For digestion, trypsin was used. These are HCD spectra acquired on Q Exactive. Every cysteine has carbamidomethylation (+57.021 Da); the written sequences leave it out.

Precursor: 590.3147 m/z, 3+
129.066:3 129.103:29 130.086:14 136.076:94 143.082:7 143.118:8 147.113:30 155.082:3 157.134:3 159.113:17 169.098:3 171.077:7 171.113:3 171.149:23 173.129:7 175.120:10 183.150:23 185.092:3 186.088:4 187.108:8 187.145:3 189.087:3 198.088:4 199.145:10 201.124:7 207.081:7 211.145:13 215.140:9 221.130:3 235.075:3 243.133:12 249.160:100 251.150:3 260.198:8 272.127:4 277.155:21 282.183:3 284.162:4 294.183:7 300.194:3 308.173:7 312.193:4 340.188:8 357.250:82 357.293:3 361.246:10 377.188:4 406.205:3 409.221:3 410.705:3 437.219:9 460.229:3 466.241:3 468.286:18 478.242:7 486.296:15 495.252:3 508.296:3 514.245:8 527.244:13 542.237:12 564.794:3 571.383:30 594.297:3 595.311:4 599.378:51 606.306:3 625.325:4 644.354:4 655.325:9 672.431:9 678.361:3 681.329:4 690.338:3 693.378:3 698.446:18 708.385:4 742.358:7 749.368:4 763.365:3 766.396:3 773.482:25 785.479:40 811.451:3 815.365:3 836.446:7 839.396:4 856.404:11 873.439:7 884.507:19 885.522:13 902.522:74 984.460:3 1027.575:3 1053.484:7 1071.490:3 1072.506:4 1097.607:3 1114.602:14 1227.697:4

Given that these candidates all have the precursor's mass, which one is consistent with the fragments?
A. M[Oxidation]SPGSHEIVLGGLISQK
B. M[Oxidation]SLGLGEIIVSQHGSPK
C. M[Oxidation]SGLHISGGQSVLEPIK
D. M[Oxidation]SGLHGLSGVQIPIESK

M[Oxidation]SGLHISGGQSVLEPIK, choice C.

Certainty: high, 99%
Annotation: 147.113 = y1 +K; 260.198 = y2 +I; 357.250 = y3 +P; 486.296 = y4 +E; 599.378 = y5 +L; 300.194 = y5++; 698.446 = y6 +V; 785.479 = y7 +S; 1027.575 = y10 +GGQ; 1227.697 = y12 +IS; 811.451 = y16++; 235.075 = b2 +M[Oxidation]S; 542.237 = b5 +GLH; 655.325 = b6 +I; 742.358 = b7 +S; 856.404 = b9 +GG; 984.460 = b10 +Q; 1071.490 = b11 +S; 129.103 = y1-H2O; 130.086 = y1-NH3; 468.286 = y4-H2O; 171.077 = b2-CH4SO; 478.242 = b5-CH4SO; 678.361 = b7-CH4SO; 1053.484 = b11-H2O; 527.244 = b11-H2O++; 207.081 = a2; 514.245 = a5; 308.173 = int GLH; 340.188 = int LEP